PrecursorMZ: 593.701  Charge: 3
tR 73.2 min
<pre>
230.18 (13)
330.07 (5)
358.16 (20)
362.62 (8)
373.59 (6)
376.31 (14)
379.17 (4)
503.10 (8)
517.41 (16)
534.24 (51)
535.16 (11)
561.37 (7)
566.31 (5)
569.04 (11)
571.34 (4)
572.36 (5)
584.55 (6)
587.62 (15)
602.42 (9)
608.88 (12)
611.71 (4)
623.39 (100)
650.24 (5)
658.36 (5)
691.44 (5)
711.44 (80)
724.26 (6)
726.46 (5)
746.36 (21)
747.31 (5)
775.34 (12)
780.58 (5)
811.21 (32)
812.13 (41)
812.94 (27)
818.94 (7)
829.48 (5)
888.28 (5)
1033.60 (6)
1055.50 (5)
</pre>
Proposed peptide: [TMT6plex]-QPLRPLVPDASK[TMT6plex]
Confidence: 99%
Formula: C75[13C]8H141N19[15N]2O21
Calculated mass: 1778.0820 Da
Share of listed intensity explained: 60%
Backbone bonds with an ion: 6 of 11
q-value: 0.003
Protein match: PDZ and LIM domain protein 7 (PDLIM7, Q9NR12)
Protein positions: 134-145
Organism: Homo sapiens
Precursor neutral mass: 1778.081 Da
Cleavage: one end was not made by the enzyme
Identified fragments: b1 at 358.16; b4^2 at 362.62; y5^2 at 373.59; y1 at 376.31; b7^2 at 517.41; y3 at 534.24; y3 M+1 at 535.16; b8^2 at 566.31; prec-H2O^3 at 587.62; b9^2 at 623.39; y11^2 at 711.44; b4 at 724.26; y5 at 746.36; y5 M+1 at 747.31; b7 at 1033.60; y8 at 1055.50

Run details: This one is from Homo sapiens. The digestion used trypsin. Data were collected with CID fragmentation on Orbitrap Fusion. Fragment tolerance: 0.5 m/z.